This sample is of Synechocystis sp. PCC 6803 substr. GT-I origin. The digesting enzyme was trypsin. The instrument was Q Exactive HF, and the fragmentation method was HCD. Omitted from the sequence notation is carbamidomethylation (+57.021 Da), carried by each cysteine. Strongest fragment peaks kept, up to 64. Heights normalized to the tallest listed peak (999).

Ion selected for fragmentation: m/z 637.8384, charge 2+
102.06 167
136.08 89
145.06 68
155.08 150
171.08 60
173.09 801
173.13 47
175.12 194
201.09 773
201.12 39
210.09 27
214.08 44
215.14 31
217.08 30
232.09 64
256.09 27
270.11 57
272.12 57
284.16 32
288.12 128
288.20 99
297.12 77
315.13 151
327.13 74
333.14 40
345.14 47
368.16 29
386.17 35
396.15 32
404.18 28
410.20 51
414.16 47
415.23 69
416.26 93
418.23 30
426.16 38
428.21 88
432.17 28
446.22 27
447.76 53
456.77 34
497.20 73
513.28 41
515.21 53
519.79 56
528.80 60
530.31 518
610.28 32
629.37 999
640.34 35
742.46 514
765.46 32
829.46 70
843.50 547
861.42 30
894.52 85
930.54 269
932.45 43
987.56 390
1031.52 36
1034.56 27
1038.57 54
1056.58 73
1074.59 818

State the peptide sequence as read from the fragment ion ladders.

The precursor sits at m/z 637.8384 with charge 2+, so the neutral mass is 1273.662 Da.

y ladder (C-terminus first), start = water + proton (19.018):
y1 175.12: +156.10 = R
y2 288.20: +113.08 = L/I
y3 416.26: +128.06 = Q
y4 530.31: +114.05 = N
y5 629.37: +99.06 = V
y6 742.46: +113.09 = L/I
y7 843.50: +101.04 = T
y8 930.54: +87.04 = S
y9 987.56: +57.02 = G
y10 1074.59: +87.03 = S
Between the last y ion and the whole peptide (MH+): 200.08 = maybe A + E; order not shown

b-ion series, N-terminus onward, starting at 1.007 (a proton):
b2 201.09: +200.08 = maybe A + E; order not shown
b3 288.12: +87.03 = S
b4 345.14: +57.02 = G
b5 432.17: +87.03 = S

So far the sequence reads <gap 200.08>SGSTLVNQLR, with masses in place of the unread parts. L stands for leucine or isoleucine, which have the same mass.

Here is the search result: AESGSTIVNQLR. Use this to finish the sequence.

- AE: calculated 200.080, observed 200.08
The whole peptide comes to 1273.663 Da, against 1273.662 measured.

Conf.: near certain, 99%
Peak assignments: 102.06 -> E immonium; 145.06 -> internal SG; 173.09 -> a2; 175.12 -> y1; 201.09 -> b2; 214.08 -> internal SGS-H2O; 215.14 -> internal TI; 217.08 -> internal ES; 232.09 -> internal SGS; 270.11 -> b3-H2O; 288.12 -> b3; 288.20 -> y2; 327.13 -> b4-H2O; 333.14 -> internal SGST; 345.14 -> b4; 404.18 -> a5; 414.16 -> b5-H2O; 416.26 -> y3; 432.17 -> b5; 456.77 -> y8-H2O^2+; 513.28 -> y4-NH3; 515.21 -> b6-H2O; 528.80 -> y10-H2O^2+; 530.31 -> y4; 629.37 -> y5; 742.46 -> y6; 843.50 -> y7; 930.54 -> y8; 987.56 -> y9; 1056.58 -> y10-H2O; 1074.59 -> y10